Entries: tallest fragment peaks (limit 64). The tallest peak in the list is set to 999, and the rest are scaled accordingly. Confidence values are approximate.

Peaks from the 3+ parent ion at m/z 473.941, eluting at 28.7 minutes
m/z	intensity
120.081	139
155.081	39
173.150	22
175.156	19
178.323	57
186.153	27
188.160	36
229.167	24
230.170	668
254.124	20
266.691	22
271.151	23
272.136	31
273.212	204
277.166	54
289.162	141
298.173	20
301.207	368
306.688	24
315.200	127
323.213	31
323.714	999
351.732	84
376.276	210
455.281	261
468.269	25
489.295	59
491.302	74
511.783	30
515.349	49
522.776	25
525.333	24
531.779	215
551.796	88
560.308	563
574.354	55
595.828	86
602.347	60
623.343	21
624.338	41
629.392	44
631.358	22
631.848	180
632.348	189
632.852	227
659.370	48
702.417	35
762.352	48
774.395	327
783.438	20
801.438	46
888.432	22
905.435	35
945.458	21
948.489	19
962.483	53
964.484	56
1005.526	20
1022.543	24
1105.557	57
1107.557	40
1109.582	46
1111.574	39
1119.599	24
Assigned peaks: 376.28 -> y1 +K[TMT6plex] | 266.69 -> y2 2+ +R | 323.71 -> y3 2+ +N | 1022.54 -> y7 | 511.78 -> y7 2+ | 1119.60 -> y8 +P | 560.31 -> y8 2+ | 301.21 -> b1 +[TMT6plex]-A | 455.28 -> b3 +PG | 602.35 -> b4 +F | 659.37 -> b5 +G | 774.40 -> b6 +D | 888.43 -> b7 +N | 522.78 -> b8 2+ +R | 515.35 -> y2-NH3 | 629.39 -> y3-NH3 | 315.20 -> y3-NH3 2+ | 801.44 -> y5-NH3 | 1005.53 -> y7-NH3 | 551.80 -> y8-NH3 2+ | 273.21 -> a1 | 574.35 -> a4 | 468.27 -> precursor-NH3 3+ | 155.08 -> internal-PG | 271.15 -> internal-NR | 120.08 -> F immonium | 230.17 -> intact tag
Sequence: [TMT6plex]-APGFGDNRK[TMT6plex]
Chance of being right: 0.99
Mods: a TMT 6/10/11-plex tag on the N-terminus and a TMT 6/10/11-plex tag on K9; Chemical formula: C57[13C]8H104N16[15N]2O17; Calculated mass: 1418.8036 Da; Explained intensity: 67%; Measured neutral mass: 1418.801 Da; Residues the ladder does not order: none

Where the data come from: Species sampled: Homo sapiens. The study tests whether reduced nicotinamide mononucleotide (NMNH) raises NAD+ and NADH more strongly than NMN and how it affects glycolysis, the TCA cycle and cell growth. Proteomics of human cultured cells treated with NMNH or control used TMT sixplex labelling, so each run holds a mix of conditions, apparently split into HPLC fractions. Sample details: material: cultured cells. enzyme=trypsin. Fragmentation was carried out by HCD, with Orbitrap Fusion Lumos as the instrument.